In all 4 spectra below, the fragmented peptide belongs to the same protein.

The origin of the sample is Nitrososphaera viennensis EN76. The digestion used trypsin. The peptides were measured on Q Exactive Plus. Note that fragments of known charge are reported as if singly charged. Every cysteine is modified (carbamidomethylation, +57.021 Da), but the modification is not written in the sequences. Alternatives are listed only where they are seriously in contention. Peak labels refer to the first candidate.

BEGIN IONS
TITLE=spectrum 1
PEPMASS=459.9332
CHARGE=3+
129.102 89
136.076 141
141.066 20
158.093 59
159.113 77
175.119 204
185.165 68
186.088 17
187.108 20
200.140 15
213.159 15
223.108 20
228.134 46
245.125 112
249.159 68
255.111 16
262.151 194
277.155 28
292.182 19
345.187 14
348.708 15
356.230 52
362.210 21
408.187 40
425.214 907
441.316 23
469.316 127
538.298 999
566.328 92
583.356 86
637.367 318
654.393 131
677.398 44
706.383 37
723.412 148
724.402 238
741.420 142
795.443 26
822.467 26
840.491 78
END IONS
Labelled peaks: 136.076 = immonium Y | 158.093 = y1-17 | 159.113 = int(SV-28) | 175.119 = y1 | 185.165 = int(VL-28) | 186.088 = int(NA) | 187.108 = int(SV) | 200.140 = int(LN-28) | 213.159 = int(VL) | 228.134 = int(LN) | 245.125 = y2-17 | 249.159 = int(LY-28) | 262.151 = y2 | 277.155 = int(LY) | 292.182 = b5^2+ | 356.230 = b3 | 362.210 = b7-18^2+ | 408.187 = y3-17 | 425.214 = y3 | 441.316 = a4 | 469.316 = b4 | 538.298 = y4 | 566.328 = b5-17 | 583.356 = b5 | 637.367 = y5 | 654.393 = b6 | 706.383 = y6-18 | 723.412 = b7-18 | 724.402 = y6 | 741.420 = b7 | 795.443 = y7 | 840.491 = b8
Rank 1: KLNINASVLYSR (confidence 99%)

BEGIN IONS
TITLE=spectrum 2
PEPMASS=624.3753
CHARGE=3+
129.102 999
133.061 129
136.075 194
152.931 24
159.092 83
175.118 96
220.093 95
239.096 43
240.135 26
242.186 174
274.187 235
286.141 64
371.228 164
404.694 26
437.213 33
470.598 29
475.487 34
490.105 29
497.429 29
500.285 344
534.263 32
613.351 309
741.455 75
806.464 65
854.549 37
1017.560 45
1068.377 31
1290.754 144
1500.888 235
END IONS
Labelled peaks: 175.118 = y1 | 242.186 = b2 | 274.187 = y2 | 371.228 = b3 | 437.213 = int(IHGE) | 500.285 = y4 | 534.263 = int(PIHGE) | 741.455 = y6 | 806.464 = y14-18^2+ | 854.549 = y7 | 1017.560 = b9 | 1290.754 = y11 | 1500.888 = y13
Rank 1: LKEPIHGELLKIPEVR (confidence 98%)

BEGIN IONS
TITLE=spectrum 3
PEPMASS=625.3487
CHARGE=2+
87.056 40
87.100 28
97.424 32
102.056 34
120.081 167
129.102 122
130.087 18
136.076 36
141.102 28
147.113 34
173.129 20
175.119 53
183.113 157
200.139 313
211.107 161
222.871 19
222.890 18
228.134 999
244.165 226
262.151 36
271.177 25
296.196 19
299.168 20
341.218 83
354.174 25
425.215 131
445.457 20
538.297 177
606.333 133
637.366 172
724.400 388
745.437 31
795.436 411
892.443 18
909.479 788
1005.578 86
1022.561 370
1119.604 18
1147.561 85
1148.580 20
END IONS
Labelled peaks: 87.056 = immonium N | 136.076 = immonium Y | 175.119 = y1 | 200.139 = a2 | 211.107 = b2-17 | 228.134 = b2 | 262.151 = y2 | 341.218 = b3 | 425.215 = y3 | 538.297 = y4 | 637.366 = y5 | 724.400 = y6 | 795.436 = y7 | 909.479 = y8 | 1022.561 = y9
Rank 1: LNINASVLYSR (confidence 99%)

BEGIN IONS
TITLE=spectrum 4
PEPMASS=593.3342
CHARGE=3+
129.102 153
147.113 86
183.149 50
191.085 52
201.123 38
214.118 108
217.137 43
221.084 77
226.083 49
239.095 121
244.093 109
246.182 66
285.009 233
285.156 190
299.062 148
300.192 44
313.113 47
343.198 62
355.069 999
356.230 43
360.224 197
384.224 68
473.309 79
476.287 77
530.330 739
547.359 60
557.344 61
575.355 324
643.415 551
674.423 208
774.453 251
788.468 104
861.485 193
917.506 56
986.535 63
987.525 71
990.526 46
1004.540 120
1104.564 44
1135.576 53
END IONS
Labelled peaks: 129.102 = y1-18 | 147.113 = y1 | 201.123 = int(TV) | 214.118 = int(VN) | 226.083 = int(NE-18) | 244.093 = int(NE) | 246.182 = y2 | 285.156 = int(GIN) | 300.192 = int(TVV) | 343.198 = y3-17 | 360.224 = y3 | 384.224 = int(GINV) | 473.309 = y4 | 476.287 = b4 | 530.330 = y5 | 547.359 = a5 | 557.344 = b5-18 | 575.355 = b5 | 643.415 = y6 | 674.423 = b6 | 774.453 = y7 | 788.468 = b7 | 861.485 = y8 | 917.506 = b8 | 986.535 = b9-18 | 990.526 = y9 | 1004.540 = b9 | 1104.564 = y10 | 1135.576 = b10
Rank 1: KFTVVVNESMLGINVK (confidence 99%)

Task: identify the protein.
Putative transcriptional regulator, AsnC family (NVIE_029960, A0A060HP53).

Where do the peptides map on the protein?
KLNINASVLYSR (29-40), LNINASVLYSR (30-40), KFTVVVNESMLGINVK (52-67), LKEPIHGELLKIPEVR (78-93).

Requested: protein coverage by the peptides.
44 of 157 residues covered (28%).